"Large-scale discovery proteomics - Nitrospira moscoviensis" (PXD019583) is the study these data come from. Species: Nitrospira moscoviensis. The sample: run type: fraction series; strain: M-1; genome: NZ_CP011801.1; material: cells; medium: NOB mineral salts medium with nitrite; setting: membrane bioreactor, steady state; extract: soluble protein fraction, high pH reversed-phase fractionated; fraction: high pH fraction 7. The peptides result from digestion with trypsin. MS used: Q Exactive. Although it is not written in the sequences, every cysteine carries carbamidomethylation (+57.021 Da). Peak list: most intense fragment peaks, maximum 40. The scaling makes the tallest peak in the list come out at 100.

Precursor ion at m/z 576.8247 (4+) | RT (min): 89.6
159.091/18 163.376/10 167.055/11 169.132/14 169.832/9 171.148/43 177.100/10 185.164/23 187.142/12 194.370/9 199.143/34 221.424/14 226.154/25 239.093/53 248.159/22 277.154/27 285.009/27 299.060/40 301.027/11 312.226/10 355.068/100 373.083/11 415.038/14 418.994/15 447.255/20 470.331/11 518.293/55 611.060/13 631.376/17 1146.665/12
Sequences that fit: {"VVIVDFSYPKPVLDTLAAQTK": "90%"}
PTMs: none; Formula: C108H174N24O31; Theoretical neutral mass: 2303.2777 Da; Protein's organism: Nitrospira moscoviensis; Precursor neutral mass: 2303.270 Da
Fragment assignments:
159.091/18[unknown] 163.376/10[unknown] 167.055/11[unknown] 169.132/14[unknown] 169.832/9[unknown] 171.148/43[a2] 177.100/10[unknown] 185.164/23[unknown] 187.142/12[unknown] 194.370/9[unknown] 199.143/34[b2] 221.424/14[unknown] 226.154/25[unknown] 239.093/53[unknown] 248.159/22[y2] 277.154/27[unknown] 285.009/27[unknown] 299.060/40[unknown] 301.027/11[unknown] 312.226/10[b3] 355.068/100[unknown] 373.083/11[unknown] 415.038/14[unknown] 418.994/15[unknown] 447.255/20[y4] 470.331/11[unknown] 518.293/55[y5] 611.060/13[unknown] 631.376/17[y6] 1146.665/12[unknown]